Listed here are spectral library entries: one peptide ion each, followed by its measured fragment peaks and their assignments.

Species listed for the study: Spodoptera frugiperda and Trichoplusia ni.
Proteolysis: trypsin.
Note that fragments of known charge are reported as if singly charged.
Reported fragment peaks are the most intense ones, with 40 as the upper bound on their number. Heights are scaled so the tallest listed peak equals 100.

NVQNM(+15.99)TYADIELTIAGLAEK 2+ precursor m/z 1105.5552
111.044;12%
120.081;9%
129.102;11% "y1-H2O"
131.070;10%
133.086;100%
136.076;14% "imm Y"
147.113;18% "y1"
155.070;10%
169.097;14%
175.119;9%
177.112;22%
186.124;56% "a2"
214.119;29% "b2"
242.150;10% "internal IAG"
243.107;16% "internal QN"
258.145;11% "y2-H2O"
262.086;15% "internal NM(+15.99)"
276.155;13% "y2"
325.149;10% "b3-NH3"
342.177;19% "b3"
347.192;30% "y3"
373.118;11%
399.187;15%
451.195;9%
456.154;11%
460.278;11% "y4"
512.275;12%
517.299;47% "y5"
588.336;58% "y6"
611.353;10%
701.420;24% "y7"
802.468;27% "y8"
915.552;18% "y9"
1044.597;24% "y10"
1157.680;20% "y11"
1272.708;24% "y12"
1343.742;34% "y13"
1506.808;21% "y14"
1582.868;9%
2147.240;67%
Confidence in the match: 0.99